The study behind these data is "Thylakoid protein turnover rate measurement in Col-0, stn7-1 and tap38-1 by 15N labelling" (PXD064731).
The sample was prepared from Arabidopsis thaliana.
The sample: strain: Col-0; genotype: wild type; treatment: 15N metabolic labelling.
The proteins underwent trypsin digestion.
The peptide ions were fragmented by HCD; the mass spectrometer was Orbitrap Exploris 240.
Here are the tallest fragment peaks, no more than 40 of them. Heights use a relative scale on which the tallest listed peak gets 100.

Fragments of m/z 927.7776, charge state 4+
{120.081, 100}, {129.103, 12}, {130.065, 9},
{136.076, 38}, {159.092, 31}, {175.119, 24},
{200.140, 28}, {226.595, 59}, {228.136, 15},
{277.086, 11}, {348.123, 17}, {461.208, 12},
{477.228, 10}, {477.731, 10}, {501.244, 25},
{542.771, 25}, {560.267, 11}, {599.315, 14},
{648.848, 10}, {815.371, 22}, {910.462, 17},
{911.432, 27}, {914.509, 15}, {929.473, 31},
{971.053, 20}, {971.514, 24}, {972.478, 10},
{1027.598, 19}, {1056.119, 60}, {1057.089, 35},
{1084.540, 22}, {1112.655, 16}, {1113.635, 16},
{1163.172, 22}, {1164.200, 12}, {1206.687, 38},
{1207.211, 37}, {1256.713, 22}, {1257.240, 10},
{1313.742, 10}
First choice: M[+15.9949]EALVYTFLLVSTLGIIFFAIFFREPPKISTK
Chance of being right: 90%
PTMs: oxidation on M1 | Elemental formula: C181H279N37O44S | Calculated mass: 3707.0452 Da | Precursor mass error: +9.7 ppm | Bonds covered: 12 of 31 | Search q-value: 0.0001 | Source protein: Photosystem II reaction center protein T (psbT, P61839) | Position in protein: 1-32 | Species: Arabidopsis thaliana | Neutral mass: 3707.081 Da
Peak labels: imm. F 120.081, y1-H2O 129.103, imm. Y 136.076, y3-H2O 2+ 159.092, b2 277.086, b3 348.123, b4 461.208, b5 560.267, y15 2+ 914.509, y16 2+ 971.053, y17 2+ 1027.598, y18 2+ 1056.119, b9 1084.540, y19 2+ 1112.655, y20 2+ 1163.172, y21 2+ 1206.687